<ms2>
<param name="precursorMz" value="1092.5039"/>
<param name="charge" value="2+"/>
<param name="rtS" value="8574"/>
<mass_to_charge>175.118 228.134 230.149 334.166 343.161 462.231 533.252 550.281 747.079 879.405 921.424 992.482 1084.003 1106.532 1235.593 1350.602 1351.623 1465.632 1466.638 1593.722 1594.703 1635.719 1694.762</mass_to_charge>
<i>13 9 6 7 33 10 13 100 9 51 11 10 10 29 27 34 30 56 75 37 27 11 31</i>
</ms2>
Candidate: GGLDFTKDDENINSQPFMR
Assignment confidence: 0.99
Formula: C93H142N26O33S; Share of listed intensity explained: 85%; Backbone bonds with an ion: 12 of 18; Precursor neutral mass: 2182.993 Da; Order not fixed by the main ion series: G1-L3, N13-Q15, P16-M18
Marked peaks:
175.118	y1
550.281	y4
879.405	y7
992.482	y8
1106.532	y9
1235.593	y10
1350.602	y11
1465.632	y12
1593.722	y13
1694.762	y14
921.424	y15++
228.134	b3
343.161	b4
533.252	y4-NH3
1084.003	parent-NH3++
230.149	internal TK
1466.638	y12 isotope

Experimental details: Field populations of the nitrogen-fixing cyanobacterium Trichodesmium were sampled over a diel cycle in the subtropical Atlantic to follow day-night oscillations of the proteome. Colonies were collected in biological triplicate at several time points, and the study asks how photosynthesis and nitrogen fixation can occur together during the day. Experimental condition: organism: Trichodesmium; material: colonies of mixed morphology; setting: open ocean surface, subtropical Atlantic; extract: SDS protein extract, tryptic digest. enzyme=trypsin. Instrument of acquisition: Q Exactive HF.